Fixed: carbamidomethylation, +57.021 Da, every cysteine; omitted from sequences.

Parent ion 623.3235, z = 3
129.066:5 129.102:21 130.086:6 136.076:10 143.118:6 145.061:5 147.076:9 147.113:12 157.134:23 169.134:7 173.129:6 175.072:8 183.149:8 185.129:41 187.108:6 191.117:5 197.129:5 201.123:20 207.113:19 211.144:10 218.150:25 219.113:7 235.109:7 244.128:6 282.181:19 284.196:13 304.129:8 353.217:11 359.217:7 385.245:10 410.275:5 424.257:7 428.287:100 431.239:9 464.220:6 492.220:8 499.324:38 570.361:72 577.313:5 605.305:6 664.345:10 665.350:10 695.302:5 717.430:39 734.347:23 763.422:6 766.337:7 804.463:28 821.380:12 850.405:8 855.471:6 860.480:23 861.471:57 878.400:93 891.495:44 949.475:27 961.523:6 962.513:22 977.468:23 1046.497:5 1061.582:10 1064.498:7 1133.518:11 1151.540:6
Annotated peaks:
129.102 → y1-H2O
130.086 → y1-NH3
136.076 → imm Y
145.061 → int(SG)
147.076 → int(SS-CO)
147.113 → y1
175.072 → int(SS)
183.149 → int(PL-CO)
187.108 → int(VS)
191.117 → int(FA-CO)
201.123 → y2-NH3
207.113 → int(SF-CO)
211.144 → int(PL)
218.150 → y2
219.113 → int(FA)
235.109 → int(SF)
244.128 → int(SGV)
282.181 → int(APL)
353.217 → int(AAPL)
359.217 → y7 2+
410.275 → y4-H2O
428.287 → y4
492.220 → b4
499.324 → y5
570.361 → y6
605.305 → b5
717.430 → y7
734.347 → b6
804.463 → y8
821.380 → b7
850.405 → a8
878.400 → b8
891.495 → y9
949.475 → a9
977.468 → b9
1046.497 → b10-H2O
1064.498 → b10
1133.518 → b11-H2O
1151.540 → b11
Peptide call: GYRDIESGVSSFAAPLAK
ID confidence: almost certain
Chemical formula: C83H130N22O27
Precursor error: +0.6 ppm
Organism: Leishmania tarentolae
Likely co-fragmented peptide: ALVTPVSLMSAR (2+, m/z 622.86): b2 185.129, b3 284.196, b4 385.245, y5 577.313, y6 664.345

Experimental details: The study covers Leishmania tarentolae and Trypanosoma cruzi cruzi. The digesting enzyme was trypsin. Instrument = Q Exactive; fragmentation = HCD.